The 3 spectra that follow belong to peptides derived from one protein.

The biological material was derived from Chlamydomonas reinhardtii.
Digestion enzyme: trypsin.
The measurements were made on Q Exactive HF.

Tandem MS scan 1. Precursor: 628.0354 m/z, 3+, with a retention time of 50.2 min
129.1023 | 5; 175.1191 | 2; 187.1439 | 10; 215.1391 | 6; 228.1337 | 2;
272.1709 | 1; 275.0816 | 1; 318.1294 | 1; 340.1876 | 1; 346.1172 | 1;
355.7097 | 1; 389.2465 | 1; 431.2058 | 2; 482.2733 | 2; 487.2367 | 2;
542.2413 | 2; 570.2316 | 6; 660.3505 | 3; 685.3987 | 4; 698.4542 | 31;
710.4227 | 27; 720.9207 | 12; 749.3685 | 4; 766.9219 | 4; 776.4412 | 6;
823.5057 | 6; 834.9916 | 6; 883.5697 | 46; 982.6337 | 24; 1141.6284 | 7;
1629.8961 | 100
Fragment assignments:
| m/z | ion |
|---|---|
| 175.1191 | y(1) |
| 389.2465 | y(3) |
| 698.4542 | y(6) |
| 883.5697 | y(8) |
| 982.6337 | y(9) |
| 685.3987 | y(12)^2+ |
| 720.9207 | y(13)^2+ |
| 215.1391 | b(2) |
| 776.4412 | y(14)-NH3^2+ |
| 187.1439 | a(2) |
| 228.1337 | VQ internal |
| 275.0816 | C(cam)N internal |
| 346.1172 | AC(cam)N internal |
Best hit: TLVQAC(cam)NLVGKPVLLTR
Assignment confidence: 0.99

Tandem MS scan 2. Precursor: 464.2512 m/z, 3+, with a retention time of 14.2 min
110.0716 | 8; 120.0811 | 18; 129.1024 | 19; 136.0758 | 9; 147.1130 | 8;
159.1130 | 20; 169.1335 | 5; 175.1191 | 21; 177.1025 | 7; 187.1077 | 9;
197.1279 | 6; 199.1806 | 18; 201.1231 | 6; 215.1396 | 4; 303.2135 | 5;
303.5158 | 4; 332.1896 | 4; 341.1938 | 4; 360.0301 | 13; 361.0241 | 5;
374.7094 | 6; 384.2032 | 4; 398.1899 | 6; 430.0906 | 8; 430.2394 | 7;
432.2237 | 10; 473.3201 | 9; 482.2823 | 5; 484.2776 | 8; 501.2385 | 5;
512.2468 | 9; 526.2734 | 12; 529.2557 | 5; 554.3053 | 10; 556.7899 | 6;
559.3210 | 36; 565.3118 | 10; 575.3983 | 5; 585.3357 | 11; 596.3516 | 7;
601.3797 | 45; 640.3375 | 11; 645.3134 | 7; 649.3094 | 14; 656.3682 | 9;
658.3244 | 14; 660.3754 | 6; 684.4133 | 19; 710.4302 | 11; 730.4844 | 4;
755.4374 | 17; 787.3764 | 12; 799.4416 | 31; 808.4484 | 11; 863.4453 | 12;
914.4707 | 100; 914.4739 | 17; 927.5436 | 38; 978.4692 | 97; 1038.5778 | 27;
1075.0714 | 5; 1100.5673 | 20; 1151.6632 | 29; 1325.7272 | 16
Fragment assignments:
| m/z | ion |
|---|---|
| 175.1191 | y(1) |
| 303.2135 | y(2) |
| 473.3201 | y(4) |
| 601.3797 | y(6) |
| 374.7094 | y(7)^2+ |
| 863.4453 | y(8) |
| 432.2237 | y(8)^2+ |
| 978.4692 | y(9) |
| 684.4133 | y(7)-CH4SO |
| 799.4416 | y(8)-CH4SO |
| 914.4707 | y(9)-CH4SO |
| 1100.5673 | y(11)-CH4SO |
| 199.1806 | a(2) |
Best hit: IISVDDM(ox)GAGIKR
Assignment confidence: 0.99

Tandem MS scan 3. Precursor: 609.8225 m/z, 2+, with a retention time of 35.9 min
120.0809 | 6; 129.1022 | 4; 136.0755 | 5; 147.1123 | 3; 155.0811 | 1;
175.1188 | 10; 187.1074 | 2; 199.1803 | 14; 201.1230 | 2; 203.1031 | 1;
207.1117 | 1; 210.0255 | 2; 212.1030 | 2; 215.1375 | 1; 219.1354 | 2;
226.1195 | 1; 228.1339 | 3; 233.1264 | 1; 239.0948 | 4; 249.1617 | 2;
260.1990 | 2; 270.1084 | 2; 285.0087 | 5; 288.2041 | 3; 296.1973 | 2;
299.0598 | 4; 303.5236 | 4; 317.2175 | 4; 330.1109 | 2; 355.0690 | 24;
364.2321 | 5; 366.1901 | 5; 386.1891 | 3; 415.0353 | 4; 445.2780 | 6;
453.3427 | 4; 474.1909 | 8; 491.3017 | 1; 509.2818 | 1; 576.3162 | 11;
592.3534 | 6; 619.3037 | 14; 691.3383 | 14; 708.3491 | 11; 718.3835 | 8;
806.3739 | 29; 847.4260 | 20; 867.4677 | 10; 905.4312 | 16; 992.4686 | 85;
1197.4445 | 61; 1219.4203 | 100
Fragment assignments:
| m/z | ion |
|---|---|
| 147.1123 | y(1) |
| 260.1990 | y(2) |
| 317.2175 | y(3) |
| 445.2780 | y(5) |
| 576.3162 | y(6) |
| 691.3383 | y(7) |
| 806.3739 | y(8) |
| 905.4312 | y(9) |
| 992.4686 | y(10) |
| 129.1022 | y(1)-H2O |
| 296.1973 | b(3)-H2O |
| 199.1803 | a(2) |
Best hit: IISVDDMGAGIK
Assignment confidence: 0.99

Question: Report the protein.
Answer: Pyruvate kinase (CHLRE_06g280950v5, A0A2K3DPM5).

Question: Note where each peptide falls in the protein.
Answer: TLVQACNLVGKPVLLTR (312-328), IISVDDMGAGIK (643-654), IISVDDMGAGIKR (643-655).

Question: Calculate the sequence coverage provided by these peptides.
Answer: Residues covered: 30; residues in the protein: 732; coverage: 4%.